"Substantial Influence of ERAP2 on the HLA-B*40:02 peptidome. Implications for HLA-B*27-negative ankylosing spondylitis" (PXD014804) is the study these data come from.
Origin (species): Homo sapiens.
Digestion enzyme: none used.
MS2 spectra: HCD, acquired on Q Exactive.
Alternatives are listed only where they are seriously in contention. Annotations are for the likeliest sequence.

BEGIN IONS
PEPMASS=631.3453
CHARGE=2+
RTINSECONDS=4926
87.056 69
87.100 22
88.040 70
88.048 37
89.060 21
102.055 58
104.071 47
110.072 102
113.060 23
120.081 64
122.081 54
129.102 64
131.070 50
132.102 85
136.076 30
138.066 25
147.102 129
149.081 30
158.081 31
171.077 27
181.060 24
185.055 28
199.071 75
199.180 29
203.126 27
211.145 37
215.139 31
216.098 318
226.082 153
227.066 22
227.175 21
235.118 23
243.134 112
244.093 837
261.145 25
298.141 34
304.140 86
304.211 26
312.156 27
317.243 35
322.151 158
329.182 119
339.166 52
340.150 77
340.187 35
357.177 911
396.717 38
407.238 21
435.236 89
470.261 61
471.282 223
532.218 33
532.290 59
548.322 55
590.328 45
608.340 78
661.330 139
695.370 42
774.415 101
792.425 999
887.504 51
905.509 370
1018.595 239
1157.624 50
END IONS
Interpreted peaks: 87.056 a1, 102.055 immonium E, 110.072 immonium H, 132.102 y1, 199.180 int. LL-CO, 211.145 int. LP, 216.098 a2, 226.082 b2-H2O, 227.066 b2-NH3, 227.175 int. LL, 235.118 int. HP, 243.134 y2-H2O, 244.093 b2, 261.145 y2, 304.140 int. PSH-H2O, 322.151 int. PSH, 329.182 a3, 339.166 b3-H2O, 340.150 b3-NH3, 340.187 int. PLE, 357.177 b3, 396.717 y7^2+, 435.236 int. LPSH, 470.261 b4, 471.282 y4, 532.290 int. PSHPL, 590.328 y5-H2O, 608.340 y5, 661.330 int. PSHPLE, 695.370 y6, 774.415 y7-H2O, 792.425 y7, 887.504 y8-H2O, 905.509 y8, 1018.595 y9
Sequences that fit: {"NELLPSHPLEL": 0.99}
Formula: C57H92N14O18
Monoisotopic mass: 1260.6714 Da
Explained intensity: 83%
Backbone bonds with an ion: 8 of 10
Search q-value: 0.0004
From protein: Proteasome maturation protein (POMP, Q9Y244)
Protein's organism: Homo sapiens
Precursor neutral mass: 1260.676 Da
Residues whose order the peaks leave open: N1-E2, P8-L9